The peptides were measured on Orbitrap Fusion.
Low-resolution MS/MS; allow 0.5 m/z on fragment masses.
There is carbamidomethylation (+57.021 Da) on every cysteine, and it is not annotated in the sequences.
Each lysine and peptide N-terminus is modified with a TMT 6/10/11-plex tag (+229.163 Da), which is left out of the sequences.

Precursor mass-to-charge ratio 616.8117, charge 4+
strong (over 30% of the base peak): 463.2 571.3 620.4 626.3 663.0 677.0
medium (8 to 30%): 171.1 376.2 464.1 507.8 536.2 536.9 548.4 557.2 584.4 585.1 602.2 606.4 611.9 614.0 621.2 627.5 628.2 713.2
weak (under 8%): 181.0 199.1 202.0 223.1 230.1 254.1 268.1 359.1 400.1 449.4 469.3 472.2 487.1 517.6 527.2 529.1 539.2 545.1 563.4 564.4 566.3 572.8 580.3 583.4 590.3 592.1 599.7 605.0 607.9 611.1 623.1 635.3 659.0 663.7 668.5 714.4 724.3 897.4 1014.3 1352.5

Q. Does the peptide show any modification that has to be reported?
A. Yes, namely phosphorylation on S3.

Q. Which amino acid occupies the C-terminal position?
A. K, lysine.

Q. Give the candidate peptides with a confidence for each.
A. RFS[+79.9663]DQAGPAIPTSNSYSK, very strong

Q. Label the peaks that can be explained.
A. 620.4 b9++, 463.2 y2, 677.0 b10++, 626.3 y3, 571.3 b9-H3PO4++, 536.2 b7++ or b8-H3PO4++, 376.2 y1, 628.2 b10-H3PO4++, 713.2 y4, 507.8 b6++, 602.2 b3-H3PO4, 585.1 b8++, 464.1 y2 M+1, 557.2 y8++, 714.4 y4 M+1, 487.1 b7-H3PO4++, 897.4 y6-NH3, 1352.5 b10, 472.2 b5++, 1014.3 b6